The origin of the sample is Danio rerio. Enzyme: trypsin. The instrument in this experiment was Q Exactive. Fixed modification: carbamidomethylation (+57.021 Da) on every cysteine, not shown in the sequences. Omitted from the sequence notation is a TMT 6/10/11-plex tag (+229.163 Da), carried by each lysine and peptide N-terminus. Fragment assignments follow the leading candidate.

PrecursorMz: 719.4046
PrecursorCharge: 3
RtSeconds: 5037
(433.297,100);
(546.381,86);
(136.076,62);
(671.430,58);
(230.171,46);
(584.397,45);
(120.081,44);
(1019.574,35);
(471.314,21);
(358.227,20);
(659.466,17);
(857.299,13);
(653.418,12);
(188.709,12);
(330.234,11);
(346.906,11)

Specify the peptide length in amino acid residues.
Length: 17 residues.

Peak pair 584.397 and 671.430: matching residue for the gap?
The spacing comes out at 87.033. That corresponds to serine (S), residue mass 87.032.

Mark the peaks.
y2 433.297; y3 546.381; y4 659.466; y4^2 330.234; b1 358.227; b2 471.314; b3 584.397; b4 671.430; b8 1019.574; b4-H2O 653.418; imm. F 120.081; imm. Y 136.076; cleaved tag 230.171

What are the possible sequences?
QILSFGSGYGGNSLLGK, 0.99

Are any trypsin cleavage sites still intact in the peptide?
It has none.

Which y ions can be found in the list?
y2, y3 and y4.

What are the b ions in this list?
b1, b2, b3, b4 and b8.

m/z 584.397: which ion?
Identity of m/z 584.397: b3 - the first 3 residues (QIL), charge 1+.